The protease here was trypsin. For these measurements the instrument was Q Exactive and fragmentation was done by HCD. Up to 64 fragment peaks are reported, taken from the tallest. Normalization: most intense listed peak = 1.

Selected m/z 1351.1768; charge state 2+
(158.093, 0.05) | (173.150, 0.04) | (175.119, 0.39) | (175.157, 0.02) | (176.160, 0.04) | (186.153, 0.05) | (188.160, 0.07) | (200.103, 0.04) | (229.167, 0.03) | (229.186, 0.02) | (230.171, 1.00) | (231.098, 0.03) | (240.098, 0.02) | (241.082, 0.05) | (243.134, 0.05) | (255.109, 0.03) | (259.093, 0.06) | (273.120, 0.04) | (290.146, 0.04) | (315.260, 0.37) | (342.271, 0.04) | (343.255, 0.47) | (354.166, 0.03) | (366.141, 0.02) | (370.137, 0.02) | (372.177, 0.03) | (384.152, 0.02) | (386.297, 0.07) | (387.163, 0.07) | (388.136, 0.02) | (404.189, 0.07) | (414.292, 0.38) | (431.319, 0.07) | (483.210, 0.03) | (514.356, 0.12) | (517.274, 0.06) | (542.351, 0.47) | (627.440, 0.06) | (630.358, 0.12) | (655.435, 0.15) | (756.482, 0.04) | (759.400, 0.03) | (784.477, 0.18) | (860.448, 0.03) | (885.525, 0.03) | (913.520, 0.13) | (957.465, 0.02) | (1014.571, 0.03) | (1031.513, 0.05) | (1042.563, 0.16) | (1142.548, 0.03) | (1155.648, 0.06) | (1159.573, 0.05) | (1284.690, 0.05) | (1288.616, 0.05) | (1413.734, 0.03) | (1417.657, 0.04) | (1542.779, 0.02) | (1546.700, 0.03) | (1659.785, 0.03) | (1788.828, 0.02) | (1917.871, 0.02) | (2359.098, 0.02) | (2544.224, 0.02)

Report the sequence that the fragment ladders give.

The precursor's neutral mass is 2700.339 Da, given m/z 1351.1768 and charge 2+.

y fragments, read from the C-terminus, starting with one water and one proton (19.018):
y1 175.119: +156.101 = R
y2 290.146: +115.027 = D
y3 404.189: +114.043 = N
y4 517.274: +113.085 = L/I
y5 630.358: +113.084 = L/I
y6 759.400: +129.042 = E
y7 860.448: +101.048 = T
y9 1031.513: +171.065 = a gap, perhaps G + N
y10 1159.573: +128.060 = Q
y11 1288.616: +129.043 = E
y12 1417.657: +129.041 = E
y13 1546.700: +129.043 = E
y14 1659.785: +113.085 = L/I
y15 1788.828: +129.043 = E
y16 1917.871: +129.043 = E
y(n) 2359.098: +441.227 = a gap, left open
Subtract the last y ion from the whole peptide (MH+): 342.25 = L/I with the terminal +229.16

Take a proton (1.007) as the start and read the b series from the N-terminus:
b1 343.255: +342.248 = L/I with the terminal +229.16
b2 414.292: +71.037 = A
b3 542.351: +128.059 = Q
b4 655.435: +113.084 = L/I
b5 784.477: +129.042 = E
b6 913.520: +129.043 = E
b7 1042.563: +129.043 = E
b8 1155.648: +113.085 = L/I
b9 1284.690: +129.042 = E
b10 1413.734: +129.044 = E
b11 1542.779: +129.045 = E

Partial sequence: [TMT6plex]-LAQLEEELEEEQ(171.065 Da)TELLNDR. L is written for L/I.

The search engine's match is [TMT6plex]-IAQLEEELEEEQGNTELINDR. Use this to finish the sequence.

171.065 = GN (calculated 171.064)
Total: 2700.329 Da calculated, 2700.339 Da from the precursor.

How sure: 0.99
Fragment matches: y1 (175.12), y2 (290.15), y3 (404.19), y4 (517.27), y5 (630.36), y6 (759.40), y7 (860.45), y9 (1031.51), y10 (1159.57), y11 (1288.62), y12 (1417.66), y13 (1546.70), y14 (1659.79), y15 (1788.83), y16 (1917.87), y20 (2359.10), b1 (343.26), b2 (414.29), b3 (542.35), b4 (655.44), b5 (784.48), b6 (913.52), b7 (1042.56), b8 (1155.65), b9 (1284.69), b10 (1413.73), b11 (1542.78), y1-NH3 (158.09), y2-NH3 (273.12), y3-NH3 (387.16), y8-NH3 (957.47), y10-NH3 (1142.55), a1 (315.26), a2 (386.30), a3 (514.36), a4 (627.44), a5 (756.48), a6 (885.53), a7 (1014.57), internal AQ (200.10), internal TE (231.10), internal EE-H2O (241.08), internal LE (243.13), internal EE (259.09), internal LEE-H2O (354.17), internal LEE (372.18), internal EEE (388.14), cleaved tag (230.17)